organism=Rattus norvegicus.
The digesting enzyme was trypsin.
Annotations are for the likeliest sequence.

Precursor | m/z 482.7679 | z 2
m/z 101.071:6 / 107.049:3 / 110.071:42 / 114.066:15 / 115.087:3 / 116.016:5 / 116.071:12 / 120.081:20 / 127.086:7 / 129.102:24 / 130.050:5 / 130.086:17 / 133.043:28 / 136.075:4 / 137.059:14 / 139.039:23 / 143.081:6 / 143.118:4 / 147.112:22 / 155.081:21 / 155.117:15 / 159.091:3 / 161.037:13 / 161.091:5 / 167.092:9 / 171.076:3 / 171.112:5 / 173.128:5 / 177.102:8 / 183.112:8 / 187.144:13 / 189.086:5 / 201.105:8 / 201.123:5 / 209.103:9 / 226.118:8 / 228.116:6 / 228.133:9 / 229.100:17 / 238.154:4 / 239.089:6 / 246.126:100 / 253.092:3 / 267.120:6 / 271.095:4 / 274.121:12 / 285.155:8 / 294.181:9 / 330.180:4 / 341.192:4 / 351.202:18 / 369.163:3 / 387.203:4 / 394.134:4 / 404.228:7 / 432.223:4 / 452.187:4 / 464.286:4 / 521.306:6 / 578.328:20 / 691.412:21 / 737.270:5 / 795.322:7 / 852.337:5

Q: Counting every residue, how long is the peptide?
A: Length: 9 residues.

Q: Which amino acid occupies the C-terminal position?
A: Residue: lysine (K).

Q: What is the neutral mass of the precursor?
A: 963.521 Da, i.e. (m/z − 1.00728) × 2.

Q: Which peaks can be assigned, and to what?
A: 147.112 (y1 +K) | 294.181 (y2 +F) | 351.202 (y3 +G) | 464.286 (y4 +L) | 521.306 (y5 +G) | 578.328 (y6 +G) | 691.412 (y7 +L) | 274.121 (b2 +C(+57.02)L) | 387.203 (b3 +L) | 129.102 (y1-H2O) | 130.086 (y1-NH3) | 133.043 (a1) | 246.126 (a2) | 228.133 (int. LGG) | 285.155 (int. GGLG) | 120.081 (Imm-F)

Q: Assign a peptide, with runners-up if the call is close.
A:
  C(+57.02)LLGGLGFK (confident)

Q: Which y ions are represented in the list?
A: y1, y2, y3, y4, y5, y6 and y7.

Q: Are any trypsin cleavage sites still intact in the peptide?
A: Zero.

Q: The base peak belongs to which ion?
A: The ion a2 accounts for m/z 246.126: the first 2 residues (CL), charge 1+, minus CO.

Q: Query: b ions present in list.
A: b2 and b3.